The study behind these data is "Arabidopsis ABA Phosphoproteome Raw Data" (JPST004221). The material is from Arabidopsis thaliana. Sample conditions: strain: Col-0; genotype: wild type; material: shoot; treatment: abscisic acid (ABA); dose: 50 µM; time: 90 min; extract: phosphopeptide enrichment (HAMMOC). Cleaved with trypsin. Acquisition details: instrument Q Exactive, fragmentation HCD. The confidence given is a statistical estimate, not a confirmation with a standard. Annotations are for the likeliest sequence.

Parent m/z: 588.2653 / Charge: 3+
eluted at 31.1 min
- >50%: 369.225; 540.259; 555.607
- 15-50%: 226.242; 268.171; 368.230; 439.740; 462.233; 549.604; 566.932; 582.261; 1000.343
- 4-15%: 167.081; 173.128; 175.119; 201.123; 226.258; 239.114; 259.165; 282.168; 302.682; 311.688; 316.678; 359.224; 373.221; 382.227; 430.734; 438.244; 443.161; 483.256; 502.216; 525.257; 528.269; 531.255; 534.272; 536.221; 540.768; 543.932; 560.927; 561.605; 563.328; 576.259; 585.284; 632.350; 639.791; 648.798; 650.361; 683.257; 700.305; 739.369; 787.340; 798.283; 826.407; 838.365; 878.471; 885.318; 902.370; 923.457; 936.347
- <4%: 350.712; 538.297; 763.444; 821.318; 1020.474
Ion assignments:
y1: 175.119
y3: 369.225
y4: 536.221
y5: 683.257
y6: 798.283
y7: 885.318
y7++: 443.161
y8: 1000.343
b2: 239.114
b5: 563.328
b5++: 282.168
b6: 650.361
b7: 763.444
b7++: 382.227
b8: 878.471
b8++: 439.740
b9++: 483.256
b10++: 540.768
y4-H3PO4: 438.244
y5-H3PO4: 585.284
y6-H3PO4: 700.305
y7-H3PO4: 787.340
y7-CH4SO: 821.318
y8-H3PO4: 902.370
y8-CH4SO: 936.347
b6-H2O: 632.350
b6-H2O++: 316.678
b7-H2O++: 373.221
b8-H2O++: 430.734
b12-H3PO4++: 648.798
prec-H3PO4+++: 555.607
prec-CH4SO+++: 566.932
prec-H2O+++: 582.261
SL-CO internal: 173.128
SL internal: 201.123
Peptide matches: {"HTKPVSLDSDM(ox)S(ph)PPR": "secure"}
Precursor mass error: -0.9 ppm
Explained intensity: 55%
Bonds covered: 10 of 14
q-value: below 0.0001
Observed mass: 1761.774 Da
Order not fixed by the main ion series: H1-T2, K3-V5